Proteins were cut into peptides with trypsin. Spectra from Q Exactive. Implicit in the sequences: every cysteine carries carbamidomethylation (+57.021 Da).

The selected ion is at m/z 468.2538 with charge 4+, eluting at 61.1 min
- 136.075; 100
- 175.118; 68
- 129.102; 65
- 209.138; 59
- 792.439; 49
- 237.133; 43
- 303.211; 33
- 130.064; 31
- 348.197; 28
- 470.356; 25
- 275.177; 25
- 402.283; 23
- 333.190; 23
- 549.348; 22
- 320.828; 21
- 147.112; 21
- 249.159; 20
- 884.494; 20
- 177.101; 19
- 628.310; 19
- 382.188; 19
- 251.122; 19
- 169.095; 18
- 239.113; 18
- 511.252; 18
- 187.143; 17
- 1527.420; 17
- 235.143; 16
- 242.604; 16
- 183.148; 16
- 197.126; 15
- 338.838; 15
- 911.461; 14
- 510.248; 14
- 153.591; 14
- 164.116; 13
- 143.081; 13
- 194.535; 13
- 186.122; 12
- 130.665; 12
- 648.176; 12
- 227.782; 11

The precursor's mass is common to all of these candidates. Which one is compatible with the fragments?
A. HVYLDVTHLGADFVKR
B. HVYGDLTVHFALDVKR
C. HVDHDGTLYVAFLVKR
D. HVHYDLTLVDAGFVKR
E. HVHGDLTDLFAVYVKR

Choice A (HVYLDVTHLGADFVKR).

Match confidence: 0.99
Annotation:
| m/z | ion |
|---|---|
| 136.075 | immonium Y |
| 175.118 | y1 |
| 209.138 | a2 |
| 237.133 | b2 |
| 239.113 | int TH |
| 275.177 | y4++ |
| 303.211 | y2 |
| 348.197 | y9+++ |
| 382.188 | b3-H2O |
| 402.283 | y3 |
| 549.348 | y4 |
| 628.310 | b5 |
| 792.439 | y7 |